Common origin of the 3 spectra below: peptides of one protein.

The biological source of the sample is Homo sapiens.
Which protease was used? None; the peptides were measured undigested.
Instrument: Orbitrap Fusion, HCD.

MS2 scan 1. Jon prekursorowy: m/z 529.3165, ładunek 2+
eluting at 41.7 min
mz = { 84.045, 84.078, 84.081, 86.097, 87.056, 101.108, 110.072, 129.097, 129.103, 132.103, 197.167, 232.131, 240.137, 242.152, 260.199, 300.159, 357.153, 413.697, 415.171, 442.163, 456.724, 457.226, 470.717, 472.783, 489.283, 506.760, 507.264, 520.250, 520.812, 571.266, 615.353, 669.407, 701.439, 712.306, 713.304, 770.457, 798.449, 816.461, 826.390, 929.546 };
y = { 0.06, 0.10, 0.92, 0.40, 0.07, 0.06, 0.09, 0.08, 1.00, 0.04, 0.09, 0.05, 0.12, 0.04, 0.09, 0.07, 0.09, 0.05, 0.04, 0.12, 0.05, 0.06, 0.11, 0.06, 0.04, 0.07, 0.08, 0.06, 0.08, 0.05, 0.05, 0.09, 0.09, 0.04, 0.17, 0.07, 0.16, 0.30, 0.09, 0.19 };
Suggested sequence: KLGELQEKL - 0.95
Identified fragments:
imm(E-H2O)	84.05
imm(K-NH3)	84.08
imm(L/I)	86.10
a1	101.11
y1	132.10
y2	260.20
internal LGE	300.16
precursor-NH3^2	520.81
b6	669.41
a7	770.46
b7	798.45
y7	816.46
y8	929.55

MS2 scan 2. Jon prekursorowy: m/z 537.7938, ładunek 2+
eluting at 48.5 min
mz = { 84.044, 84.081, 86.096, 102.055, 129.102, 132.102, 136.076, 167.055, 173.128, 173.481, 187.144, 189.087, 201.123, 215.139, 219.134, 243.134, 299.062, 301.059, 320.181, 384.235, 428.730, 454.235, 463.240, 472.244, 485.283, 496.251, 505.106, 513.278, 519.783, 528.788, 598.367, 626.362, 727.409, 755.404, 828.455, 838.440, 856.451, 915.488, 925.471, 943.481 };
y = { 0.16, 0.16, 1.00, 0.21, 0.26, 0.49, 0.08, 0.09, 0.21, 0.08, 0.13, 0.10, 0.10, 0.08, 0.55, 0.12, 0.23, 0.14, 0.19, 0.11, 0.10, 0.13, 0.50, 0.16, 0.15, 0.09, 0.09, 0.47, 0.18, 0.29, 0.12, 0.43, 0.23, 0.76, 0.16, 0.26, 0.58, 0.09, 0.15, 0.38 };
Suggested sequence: RVQELETSL - 0.99
Identified fragments:
imm(E-H2O)	84.04
imm(L/I)	86.10
imm(E)	102.06
y1	132.10
internal TS	189.09
y2-H2O	201.12
internal EL-CO	215.14
y2	219.13
internal EL	243.13
y3	320.18
b3	384.24
b7^2	428.73
b8-H2O^2	463.24
b8^2	472.24
a4	485.28
b4-NH3	496.25
b4	513.28
precursor-H2O^2	528.79
a5	598.37
b5	626.36
a6	727.41
b6	755.40
a7	828.46
b7-H2O	838.44
b7	856.45
a8	915.49
b8-H2O	925.47
b8	943.48

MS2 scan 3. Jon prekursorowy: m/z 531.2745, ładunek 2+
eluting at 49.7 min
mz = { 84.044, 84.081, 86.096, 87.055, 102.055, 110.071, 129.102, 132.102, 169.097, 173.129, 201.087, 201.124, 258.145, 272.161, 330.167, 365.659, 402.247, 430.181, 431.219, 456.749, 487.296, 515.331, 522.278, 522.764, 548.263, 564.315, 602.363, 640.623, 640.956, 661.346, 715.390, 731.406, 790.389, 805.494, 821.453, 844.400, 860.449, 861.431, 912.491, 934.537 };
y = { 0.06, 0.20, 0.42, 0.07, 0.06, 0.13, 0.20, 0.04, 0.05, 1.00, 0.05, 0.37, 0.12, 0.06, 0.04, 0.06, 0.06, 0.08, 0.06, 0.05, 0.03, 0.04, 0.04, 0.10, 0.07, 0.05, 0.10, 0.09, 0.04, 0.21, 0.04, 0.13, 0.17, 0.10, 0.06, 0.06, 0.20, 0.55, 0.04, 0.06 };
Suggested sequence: SLAELRNQM - 0.99
Identified fragments:
imm(E-H2O)	84.04
imm(L/I)	86.10
imm(N)	87.06
imm(E)	102.06
a2	173.13
internal AE	201.09
b2	201.12
b3	272.16
y7^2	431.22
b8^2	456.75
precursor-NH3^2	522.76
y4	548.26
y5	661.35
y6	790.39
y7-NH3	844.40
y7	861.43
b8	912.49
Apparently also in the isolation window: SLEESIRQV (2+, m/z 530.79): b3 330.17, y3 402.25, y4 515.33, y5 602.36, y6 731.41, y7 860.45

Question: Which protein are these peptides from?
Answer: Golgin subfamily A member 2 (GOLGA2, Q08379).

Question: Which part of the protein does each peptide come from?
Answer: RVQELETSL (431-439), SLAELRNQM (438-446), KLGELQEKL (583-591).

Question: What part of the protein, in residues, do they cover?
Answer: Sequence coverage is 2% (25 of 1002 residues).